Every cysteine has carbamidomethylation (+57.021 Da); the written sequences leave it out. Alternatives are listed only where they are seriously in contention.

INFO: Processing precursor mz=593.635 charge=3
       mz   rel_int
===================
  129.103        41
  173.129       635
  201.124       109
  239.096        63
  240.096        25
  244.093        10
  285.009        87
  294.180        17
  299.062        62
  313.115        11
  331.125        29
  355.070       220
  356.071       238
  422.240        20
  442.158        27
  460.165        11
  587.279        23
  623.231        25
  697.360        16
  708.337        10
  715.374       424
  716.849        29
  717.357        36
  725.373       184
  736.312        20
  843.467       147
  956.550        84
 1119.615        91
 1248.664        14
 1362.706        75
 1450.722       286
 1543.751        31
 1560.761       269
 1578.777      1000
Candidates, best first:
1. SLESNEYLKPGREEK: 99%
Mods: none | Calculated mass: 1777.8846 Da | Explained intensity: 74% | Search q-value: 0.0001 | Source protein: RNA-binding protein 26 (LOC113498795, A0A7E5W360) | Protein positions: 71-85 | Protein's organism: Trichoplusia ni
Marked peaks: 1578.777 y13+, 173.129 a2+, 715.374 y6+, 1560.761 y13-H2O+, 725.373 y12++, 843.467 y7+, 201.124 b2+, 1119.615 y9+, 956.550 y8+, 1362.706 y11+, 129.103 y1-H2O+, 717.357 y12-NH3++ isotope, 331.125 ESN internal, 716.849 y12-NH3++, 422.240 y7++, 697.360 y6-H2O+, 1248.664 y10+, 460.165 ESNE internal, 313.115 ESN-H2O internal, 244.093 NE internal

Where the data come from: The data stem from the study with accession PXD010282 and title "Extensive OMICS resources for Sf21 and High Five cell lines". Species in the dataset: Spodoptera frugiperda and Trichoplusia ni. The sample: strain: High Five; material: cells; extract: tryptic peptides, high pH reversed-phase prefractionated; method: MaxQuant Andromeda peak list, HCD FTMS. Digest: trypsin. Fragment peaks have been charge-reduced to 1+ wherever their charge could be determined.